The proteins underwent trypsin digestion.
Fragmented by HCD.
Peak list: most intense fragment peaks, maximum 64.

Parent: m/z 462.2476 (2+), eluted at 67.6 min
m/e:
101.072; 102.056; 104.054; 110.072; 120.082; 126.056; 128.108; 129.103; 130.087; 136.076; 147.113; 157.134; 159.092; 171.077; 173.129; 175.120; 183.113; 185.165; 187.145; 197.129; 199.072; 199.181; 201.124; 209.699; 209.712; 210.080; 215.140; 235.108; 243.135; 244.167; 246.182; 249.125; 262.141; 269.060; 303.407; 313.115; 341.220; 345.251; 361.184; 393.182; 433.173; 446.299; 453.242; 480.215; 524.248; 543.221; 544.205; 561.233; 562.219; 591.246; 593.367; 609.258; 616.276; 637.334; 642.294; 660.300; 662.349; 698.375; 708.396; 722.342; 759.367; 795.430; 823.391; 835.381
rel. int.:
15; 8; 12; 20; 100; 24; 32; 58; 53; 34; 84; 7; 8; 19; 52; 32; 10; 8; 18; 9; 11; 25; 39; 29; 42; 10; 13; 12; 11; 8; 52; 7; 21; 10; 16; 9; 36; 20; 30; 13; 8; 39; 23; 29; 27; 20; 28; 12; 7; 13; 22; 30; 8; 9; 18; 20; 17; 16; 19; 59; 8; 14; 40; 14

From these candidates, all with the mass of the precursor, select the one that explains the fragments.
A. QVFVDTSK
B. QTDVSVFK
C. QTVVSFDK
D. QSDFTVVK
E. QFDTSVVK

The answer is QSDFTVVK, option D.

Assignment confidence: secure
Matched peaks:
ion	m/z
a1+	101.072
Imm-F	120.082
y1-H2O+	129.103
y1-NH3+	130.087
y1+	147.113
b2-NH3+	199.072
y4-NH3++	215.140
y2+	246.182
b3-H2O+	313.115
y3+	345.251
y4+	446.299
precursor-H2O++	453.242
b5-H2O+	561.233
b5-NH3+	562.219
y5+	593.367
b6-H2O+	660.300
y6+	708.396
b7-H2O+	759.367
y7+	795.430
Another precursor seems to contribute: VTLESMDK (2+), giving b2+ 201.124, y2+ 262.141, y3+ 393.182, y4+ 480.215, y5+ 609.258, y6+ 722.342, y7+ 823.391